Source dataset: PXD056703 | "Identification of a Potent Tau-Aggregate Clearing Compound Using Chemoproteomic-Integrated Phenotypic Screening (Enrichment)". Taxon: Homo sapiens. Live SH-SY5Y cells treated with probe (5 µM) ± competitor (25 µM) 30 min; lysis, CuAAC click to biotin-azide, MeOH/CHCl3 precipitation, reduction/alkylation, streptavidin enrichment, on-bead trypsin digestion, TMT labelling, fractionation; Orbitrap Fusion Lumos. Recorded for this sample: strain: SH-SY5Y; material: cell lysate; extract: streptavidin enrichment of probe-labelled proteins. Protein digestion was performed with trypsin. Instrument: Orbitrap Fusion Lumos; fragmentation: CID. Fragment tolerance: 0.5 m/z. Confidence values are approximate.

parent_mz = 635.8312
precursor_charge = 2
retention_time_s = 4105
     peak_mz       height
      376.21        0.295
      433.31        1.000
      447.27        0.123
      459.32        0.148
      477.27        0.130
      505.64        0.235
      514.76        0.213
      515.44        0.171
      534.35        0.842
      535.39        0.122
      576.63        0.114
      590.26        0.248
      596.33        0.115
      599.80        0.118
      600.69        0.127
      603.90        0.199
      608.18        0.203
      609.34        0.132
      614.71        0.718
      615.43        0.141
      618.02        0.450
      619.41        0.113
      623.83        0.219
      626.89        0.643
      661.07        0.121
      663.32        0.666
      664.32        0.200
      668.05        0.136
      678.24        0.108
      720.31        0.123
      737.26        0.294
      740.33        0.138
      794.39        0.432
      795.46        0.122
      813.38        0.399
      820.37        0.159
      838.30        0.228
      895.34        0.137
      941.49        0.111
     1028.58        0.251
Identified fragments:
376.21: y1+
433.31: y2+
534.35: y3+
663.32: y4+
794.39: y5+
941.49: y6+
1028.58: y7+
514.76: y7++
477.27: b4+
608.18: b5+
737.26: b6+
838.30: b7+
895.34: b8+
590.26: b5-H2O+
820.37: b7-H2O+
626.89: prec-H2O++
535.39: y3+ iso1
664.32: y4+ iso1
795.46: y5+ iso1
ID: LESFMETGK(+229.16)
Reliability: near certain
Next best: none
PTMs: a TMT 6/10/11-plex tag on K9
Formula: C53[13C]4H92N11[15N]O18S
Mass error: +0.1 ppm
Matched intensity: 60%
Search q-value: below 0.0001
Neutral mass: 1269.648 Da